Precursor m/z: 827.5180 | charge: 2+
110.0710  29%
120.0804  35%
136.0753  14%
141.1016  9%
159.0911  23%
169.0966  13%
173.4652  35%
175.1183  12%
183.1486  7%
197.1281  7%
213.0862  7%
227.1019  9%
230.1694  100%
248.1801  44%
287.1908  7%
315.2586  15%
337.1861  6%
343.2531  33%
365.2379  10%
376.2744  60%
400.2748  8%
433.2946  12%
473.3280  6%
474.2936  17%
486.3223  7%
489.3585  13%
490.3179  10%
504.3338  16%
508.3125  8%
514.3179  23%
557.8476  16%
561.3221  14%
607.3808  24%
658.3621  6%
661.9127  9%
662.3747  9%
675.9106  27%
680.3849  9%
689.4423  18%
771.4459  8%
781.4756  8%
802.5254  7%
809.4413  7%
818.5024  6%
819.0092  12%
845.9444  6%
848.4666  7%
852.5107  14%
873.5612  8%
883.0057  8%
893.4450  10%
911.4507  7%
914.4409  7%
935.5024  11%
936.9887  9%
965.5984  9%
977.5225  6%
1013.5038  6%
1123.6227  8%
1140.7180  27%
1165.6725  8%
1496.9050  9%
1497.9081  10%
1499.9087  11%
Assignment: [TMT6plex]-GLNPGLAIAQ[Deamidated]IK[TMT6plex]
Match confidence: 98%
Calculated monoisotopic mass: 1653.0231 Da | Precursor error: -1.0 ppm | Matched intensity: 38% | Bond coverage: 8 of 11 | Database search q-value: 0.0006
Annotation: 230.17 = intact tag, 287.19 = b1, 376.27 = y1, 400.27 = b2, 486.32 = a3, 489.36 = y2, 514.32 = b3, 675.91 = y11-NH3²⁺, 689.44 = y4, 781.48 = b6, 802.53 = y5, 818.50 = parent-H2O²⁺, 819.01 = parent-NH3²⁺, 852.51 = b7, 873.56 = y6, 965.60 = b8, 1140.72 = y9, 1165.67 = b10

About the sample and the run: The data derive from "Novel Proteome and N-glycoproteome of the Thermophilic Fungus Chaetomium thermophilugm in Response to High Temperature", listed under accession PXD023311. The sample is from Thermochaetoides thermophila. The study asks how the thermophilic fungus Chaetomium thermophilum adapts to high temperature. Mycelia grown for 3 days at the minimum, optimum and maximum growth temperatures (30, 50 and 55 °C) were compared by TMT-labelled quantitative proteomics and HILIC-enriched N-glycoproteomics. Recorded for this sample: strain: CGMCC 3.17990; material: mycelium; medium: CCM medium; time: 3 days growth; temperature: 30, 50 and 55 °C mixed in one TMT set; fraction: 14. Digestion was done with trypsin. The measurements used Q Exactive Plus as the mass spectrometer and HCD for fragmentation.